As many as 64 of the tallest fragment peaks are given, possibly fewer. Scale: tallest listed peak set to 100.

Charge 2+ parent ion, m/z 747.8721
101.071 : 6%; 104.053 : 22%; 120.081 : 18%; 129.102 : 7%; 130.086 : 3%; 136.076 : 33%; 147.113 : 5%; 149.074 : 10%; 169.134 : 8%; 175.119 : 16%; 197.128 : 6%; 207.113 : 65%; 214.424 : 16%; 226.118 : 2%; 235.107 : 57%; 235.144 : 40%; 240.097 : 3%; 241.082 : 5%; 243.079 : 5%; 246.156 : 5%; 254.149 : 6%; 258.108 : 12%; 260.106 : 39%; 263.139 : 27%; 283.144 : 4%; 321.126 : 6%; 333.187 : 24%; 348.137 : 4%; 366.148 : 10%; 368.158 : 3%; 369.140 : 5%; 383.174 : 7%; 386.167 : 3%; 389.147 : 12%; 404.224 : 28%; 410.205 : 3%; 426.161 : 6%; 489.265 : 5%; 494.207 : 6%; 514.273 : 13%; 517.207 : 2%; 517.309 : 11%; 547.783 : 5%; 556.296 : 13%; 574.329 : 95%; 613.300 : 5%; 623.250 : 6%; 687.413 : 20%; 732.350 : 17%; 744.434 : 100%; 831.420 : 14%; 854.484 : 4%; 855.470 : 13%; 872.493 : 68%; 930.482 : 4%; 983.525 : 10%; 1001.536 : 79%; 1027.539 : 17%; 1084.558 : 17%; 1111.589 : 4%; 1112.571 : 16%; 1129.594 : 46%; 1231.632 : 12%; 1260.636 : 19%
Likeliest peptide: no peptide assigned

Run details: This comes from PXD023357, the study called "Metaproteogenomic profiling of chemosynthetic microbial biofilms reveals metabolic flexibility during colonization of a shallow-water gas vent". Digestion: trypsin.